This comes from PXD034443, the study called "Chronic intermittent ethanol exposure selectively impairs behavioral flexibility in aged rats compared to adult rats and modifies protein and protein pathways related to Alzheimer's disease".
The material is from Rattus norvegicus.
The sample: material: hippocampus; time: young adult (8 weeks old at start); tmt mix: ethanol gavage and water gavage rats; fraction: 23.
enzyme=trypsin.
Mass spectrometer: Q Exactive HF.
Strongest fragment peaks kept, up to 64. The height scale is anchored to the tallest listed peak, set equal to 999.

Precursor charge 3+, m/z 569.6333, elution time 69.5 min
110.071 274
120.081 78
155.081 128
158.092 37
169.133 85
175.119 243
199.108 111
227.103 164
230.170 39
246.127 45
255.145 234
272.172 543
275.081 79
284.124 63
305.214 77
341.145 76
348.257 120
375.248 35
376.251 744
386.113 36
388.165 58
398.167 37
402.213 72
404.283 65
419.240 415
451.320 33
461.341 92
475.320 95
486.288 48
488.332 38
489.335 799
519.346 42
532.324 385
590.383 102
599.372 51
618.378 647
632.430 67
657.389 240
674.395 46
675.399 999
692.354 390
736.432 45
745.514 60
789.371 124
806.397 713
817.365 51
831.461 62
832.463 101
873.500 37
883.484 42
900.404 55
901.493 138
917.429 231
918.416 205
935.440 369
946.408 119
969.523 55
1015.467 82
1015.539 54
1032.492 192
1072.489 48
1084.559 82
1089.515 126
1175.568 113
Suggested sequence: (tmtpro)-ALEGPENC(cam)LFPR (99%)
Mods: a TMTpro tag on the N-terminus and carbamidomethylation on C8
Explained intensity: 85%
Backbone bonds with an ion: 11 of 11
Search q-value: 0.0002
From protein: Neurobeachin (Nbea, A0A8I6AP41)
Species: Rattus norvegicus
Observed mass: 1705.878 Da
Residues whose order the peaks leave open: none
Peak labels: 175.119 y1 | 272.172 y2 | 419.240 y3 | 532.324 y4 | 692.354 y5 | 806.397 y6 | 935.440 y7 | 1032.492 y8 | 1089.515 y9 | 376.251 b1 | 489.335 b2 | 618.378 b3 | 675.399 b4 | 901.493 b6 | 1015.539 b7 | 1175.568 b8 | 158.092 y1-NH3 | 255.145 y2-NH3 | 402.213 y3-NH3 | 789.371 y6-NH3 | 917.429 y7-H2O | 918.416 y7-NH3 | 1015.467 y8-NH3 | 1072.489 y9-NH3 | 657.389 b4-H2O | 883.484 b6-H2O | 348.257 a1 | 461.341 a2 | 590.383 a3 | 873.500 a6 | 155.081 GP internal | 199.108 PE-CO internal | 227.103 PE internal | 275.081 NC(cam) internal | 284.124 EGP internal | 341.145 PEN internal | 388.165 NC(cam)L internal | 398.167 GPEN internal | 120.081 immonium F | 305.214 whole tag